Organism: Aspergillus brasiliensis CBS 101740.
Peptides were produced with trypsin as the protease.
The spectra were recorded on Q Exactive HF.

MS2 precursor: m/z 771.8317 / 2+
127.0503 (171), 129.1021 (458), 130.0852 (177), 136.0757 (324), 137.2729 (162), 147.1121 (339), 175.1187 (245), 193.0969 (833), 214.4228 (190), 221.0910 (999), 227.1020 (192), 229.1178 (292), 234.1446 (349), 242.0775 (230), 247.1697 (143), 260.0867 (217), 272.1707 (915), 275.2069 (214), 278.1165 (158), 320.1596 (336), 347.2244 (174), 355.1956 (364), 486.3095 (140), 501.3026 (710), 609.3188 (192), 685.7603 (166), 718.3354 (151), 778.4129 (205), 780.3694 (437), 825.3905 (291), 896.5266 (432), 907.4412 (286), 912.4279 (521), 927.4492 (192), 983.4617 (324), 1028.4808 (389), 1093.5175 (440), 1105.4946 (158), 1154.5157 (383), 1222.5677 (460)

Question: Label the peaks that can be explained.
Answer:
147.1121 y1 +K
234.1446 y2 +S
347.2244 y3 +I
609.3188 y5 +FD
825.3905 y7 +TD
912.4279 y8 +S
983.4617 y9 +A
1154.5157 y11 +GN
260.0867 b3 +GSD
129.1021 y1-H2O
130.0852 y1-NH3
127.0503 b2-H2O
242.0775 b3-H2O

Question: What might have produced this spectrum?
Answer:
* GSDEGNASTDFDISK - confident, 99%
Likely interfering peptide: GYVEWENYPEKK, charge 2, m/z 771.37; its peaks: b2 221.0910, y2 275.2069, b3 320.1596, y4 501.3026, y7 907.4412, y8 1093.5175, y9 1222.5677